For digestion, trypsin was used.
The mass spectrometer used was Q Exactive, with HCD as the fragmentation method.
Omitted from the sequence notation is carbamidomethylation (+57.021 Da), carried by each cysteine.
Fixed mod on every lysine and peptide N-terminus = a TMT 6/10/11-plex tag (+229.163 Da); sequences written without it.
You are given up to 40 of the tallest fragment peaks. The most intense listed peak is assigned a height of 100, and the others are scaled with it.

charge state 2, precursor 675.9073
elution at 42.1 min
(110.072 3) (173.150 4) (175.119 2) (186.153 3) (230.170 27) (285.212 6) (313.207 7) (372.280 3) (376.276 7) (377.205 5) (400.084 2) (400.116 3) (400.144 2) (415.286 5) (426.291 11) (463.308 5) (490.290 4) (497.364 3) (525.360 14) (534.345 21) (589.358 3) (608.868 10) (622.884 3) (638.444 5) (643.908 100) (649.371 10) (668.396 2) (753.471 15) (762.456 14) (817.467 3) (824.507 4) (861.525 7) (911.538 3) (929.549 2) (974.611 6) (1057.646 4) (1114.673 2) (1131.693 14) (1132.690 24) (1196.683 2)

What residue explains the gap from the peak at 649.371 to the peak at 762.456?
Delta = 113.085; match: leucine or isoleucine (L/I) (residue mass 113.084).

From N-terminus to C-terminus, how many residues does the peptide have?
8 residues.

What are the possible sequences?
M[+15.9949]LVIDASK (very high, 99%)

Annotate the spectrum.
tag ion 230.170; y1 376.276; b1 377.205; b2-CH4SO 426.291; y2 463.308; b2 490.290; b3-CH4SO 525.360; y3 534.345; b3 589.358; b4-CH4SO 638.444; precursor-CH4SO++ 643.908; y4 649.371; b5-CH4SO 753.471; y5 762.456; b5 817.467; b6-CH4SO 824.507; y6 861.525; b7-CH4SO 911.538; y7 974.611

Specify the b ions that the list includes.
b1, b2, b3 and b5.

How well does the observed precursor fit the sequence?
Against the calculated m/z of 675.9070, the error is +0.5 ppm.